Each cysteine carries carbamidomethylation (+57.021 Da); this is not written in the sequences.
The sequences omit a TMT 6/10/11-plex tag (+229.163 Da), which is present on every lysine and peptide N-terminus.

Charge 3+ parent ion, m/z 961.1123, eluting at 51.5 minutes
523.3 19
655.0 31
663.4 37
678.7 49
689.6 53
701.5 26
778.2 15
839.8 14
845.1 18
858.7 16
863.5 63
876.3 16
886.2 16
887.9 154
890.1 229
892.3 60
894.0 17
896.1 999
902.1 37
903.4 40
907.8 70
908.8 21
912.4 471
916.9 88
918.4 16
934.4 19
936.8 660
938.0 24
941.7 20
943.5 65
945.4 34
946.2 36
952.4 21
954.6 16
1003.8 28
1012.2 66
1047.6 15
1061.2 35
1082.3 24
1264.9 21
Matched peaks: 701.5: b(2); 952.4: b(5); 946.2: b(13)²⁺; 1061.2: b(15)²⁺; 663.4: y(4)-H3PO4; 689.6: b(9)-H3PO4²⁺; 936.8: b(13)-H2O²⁺; 1012.2: b(15)-H3PO4²⁺
Leading candidate: NKPGPNIES[+79.9663]GNEDDDAS[+79.9663]FK (confidence 99%)
Modifications: phosphorylation on S9 and phosphorylation on S17 | Molecular formula: C108[13C]12H190N27[15N]3O47P2 | Precursor mass error: -1.3 ppm | Matched intensity: 26% | Cleavages seen: 4 of 18 | Order not fixed by the main ion series: N1-K2, P3-P5, N6-D13, A16-K19

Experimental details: The biological source of the sample is Homo sapiens. Conditions of this sample: strain: HEK293T; material: cells; extract: phosphopeptide enrichment (Fe-NTA); fraction: 5. Peptides were generated by digestion with trypsin. Instrument = Orbitrap Fusion Lumos; fragmentation = CID. Fragments were measured at unit resolution, so match them within 0.5 m/z.